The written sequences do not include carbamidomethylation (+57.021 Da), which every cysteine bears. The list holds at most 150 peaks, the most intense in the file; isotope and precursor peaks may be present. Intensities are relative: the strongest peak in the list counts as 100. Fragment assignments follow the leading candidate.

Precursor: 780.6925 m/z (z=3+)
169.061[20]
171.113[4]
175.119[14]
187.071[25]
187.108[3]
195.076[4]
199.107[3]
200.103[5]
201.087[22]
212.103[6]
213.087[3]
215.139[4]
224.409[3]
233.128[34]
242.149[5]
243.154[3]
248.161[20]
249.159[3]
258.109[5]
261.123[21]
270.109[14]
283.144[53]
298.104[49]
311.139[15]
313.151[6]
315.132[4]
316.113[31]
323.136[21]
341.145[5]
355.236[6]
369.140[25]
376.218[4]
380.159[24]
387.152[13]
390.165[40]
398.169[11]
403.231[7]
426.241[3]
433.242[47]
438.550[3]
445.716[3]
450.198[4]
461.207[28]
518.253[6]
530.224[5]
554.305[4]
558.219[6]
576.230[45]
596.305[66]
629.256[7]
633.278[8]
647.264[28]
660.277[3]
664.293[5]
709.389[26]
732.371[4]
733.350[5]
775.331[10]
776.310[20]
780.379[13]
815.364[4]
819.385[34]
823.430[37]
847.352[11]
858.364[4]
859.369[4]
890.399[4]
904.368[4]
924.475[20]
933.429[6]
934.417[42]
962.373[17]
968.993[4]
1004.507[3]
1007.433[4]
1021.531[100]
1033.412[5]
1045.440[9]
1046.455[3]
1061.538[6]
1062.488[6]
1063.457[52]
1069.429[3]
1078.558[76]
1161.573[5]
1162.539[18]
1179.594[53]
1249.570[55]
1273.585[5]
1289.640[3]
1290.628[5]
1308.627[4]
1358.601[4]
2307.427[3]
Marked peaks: 248.161 -> y2 +TK, 376.218 -> y3 +Q, 433.242 -> y4 +G, 596.305 -> y5 +Y, 709.389 -> y6 +L, 823.430 -> y7 +N, 924.475 -> y8 +T, 1021.531 -> y9 +P, 1078.558 -> y10 +G, 1179.594 -> y11 +T, 187.071 -> b2 +EG, 316.113 -> b3 +E, 387.152 -> b4 +A, 647.264 -> b6 +PY, 776.310 -> b7 +E, 847.352 -> b8 +A, 962.373 -> b9 +D, 1033.412 -> b10 +A, 1004.507 -> y9-NH3, 1289.640 -> y12-H2O, 1290.628 -> y12-NH3, 169.061 -> b2-H2O, 298.104 -> b3-H2O, 369.140 -> b4-H2O, 629.256 -> b6-H2O, 171.113 -> PT-CO internal, 199.107 -> PT internal, 200.103 -> AQ internal, 201.087 -> EA internal, 233.128 -> PY-CO internal, 258.109 -> GEA internal, 261.123 -> PY internal, 313.151 -> PTN internal, 315.132 -> DAQ internal, 390.165 -> PYE internal, 450.198 -> YGQT internal, 576.230 -> PYEAD internal
Putative peptide: EGEAPYEADAQTGPTNLYGQTK, 99%
Mods: none
Share of listed intensity explained: 60%
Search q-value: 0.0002

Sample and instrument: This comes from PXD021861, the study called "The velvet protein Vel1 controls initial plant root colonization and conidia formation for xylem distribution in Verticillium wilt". Species sampled: Verticillium dahliae JR2. Sample details: strain: JR2; material: mycelium; medium: potato dextrose medium; time: 72 h growth; extract: GFP-Trap affinity pull-down. Proteins were cut into peptides with trypsin. Acquired on Q Exactive HF. The software merged each recognised isotope cluster into one peak at charge 1.